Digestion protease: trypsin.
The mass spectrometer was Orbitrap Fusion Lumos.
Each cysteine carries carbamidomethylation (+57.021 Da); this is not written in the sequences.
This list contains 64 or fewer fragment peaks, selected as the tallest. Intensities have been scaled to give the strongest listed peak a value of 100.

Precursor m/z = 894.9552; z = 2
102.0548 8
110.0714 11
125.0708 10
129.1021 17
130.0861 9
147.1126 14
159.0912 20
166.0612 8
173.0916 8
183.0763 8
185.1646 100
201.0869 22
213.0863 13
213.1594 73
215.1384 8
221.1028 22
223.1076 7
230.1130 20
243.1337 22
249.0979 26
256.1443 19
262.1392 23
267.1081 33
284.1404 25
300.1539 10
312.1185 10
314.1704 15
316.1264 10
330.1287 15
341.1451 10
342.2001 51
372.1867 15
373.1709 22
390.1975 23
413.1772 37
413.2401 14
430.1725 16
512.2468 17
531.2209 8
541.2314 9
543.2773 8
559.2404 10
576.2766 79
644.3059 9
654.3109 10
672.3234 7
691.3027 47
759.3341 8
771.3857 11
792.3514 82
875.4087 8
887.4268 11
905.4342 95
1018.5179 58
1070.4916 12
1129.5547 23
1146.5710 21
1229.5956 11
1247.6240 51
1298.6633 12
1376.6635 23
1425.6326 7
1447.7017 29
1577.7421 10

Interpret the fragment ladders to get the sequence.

Precursor: m/z 894.9552; charge: 2+; neutral mass: 1787.896 Da.

Reading the y ions from the C-terminus, with water plus a proton (19.018) as the start:
y1 147.1126: +128.0948 = K
y2 262.1392: +115.0266 = D
y3 390.1975: +128.0583 = Q
y4 576.2766: +186.0791 = W
y5 691.3027: +115.0261 = D
y6 792.3514: +101.0487 = T
y7 905.4342: +113.0828 = L/I
y8 1018.5179: +113.0837 = L/I
y9 1146.5710: +128.0531 = Q
y10 1247.6240: +101.0530 = T
y11 1376.6635: +129.0395 = E
y12 1447.7017: +71.0382 = A
Taking the last y ion from MH+ leaves 341.20 = a gap of unknown composition

The b ladder begins at 1.007 (a proton) and is read from the N-terminus:
b2 213.1594: +212.1521 = a gap that may be L/I + V (this step gives no order)
b3 342.2001: +129.0407 = E
b4 413.2401: +71.0400 = A
b? 771.3857: +358.1456 = a gap of unknown composition

The steps fix [gap 212.1521]EAETQLLTDWQDK, where a mass stands for residues that they leave open. L is written for L/I.

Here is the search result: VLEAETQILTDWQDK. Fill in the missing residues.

The gap of 212.1521 is VL, calculated 212.152.
Total: 1787.894 Da calculated, 1787.896 Da from the precursor.

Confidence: very high
Peak labels:
* 102.05 = imm(E)
* 129.10 = y1-18
* 130.09 = y1-17
* 147.11 = y1
* 159.09 = imm(W)
* 173.09 = int. EA-28
* 183.08 = int. EA-18
* 185.16 = a2
* 201.09 = int. EA
* 213.16 = b2
* 215.14 = int. LT
* 230.11 = int. TQ
* 243.13 = int. LE
* 262.14 = y2
* 312.12 = int. EAE-18
* 314.17 = int. LEA
* 330.13 = int. EAE
* 342.20 = b3
* 372.19 = y3-18
* 373.17 = y3-17
* 390.20 = y3
* 413.24 = b4
* 430.17 = int. DWQ
* 531.22 = int. TDWQ
* 576.28 = y4
* 691.30 = y5
* 771.39 = b7
* 792.35 = y6
* 887.43 = y7-18
* 905.43 = y7
* 1018.52 = y8
* 1129.55 = y9-17
* 1146.57 = y9
* 1247.62 = y10
* 1376.66 = y11
* 1447.70 = y12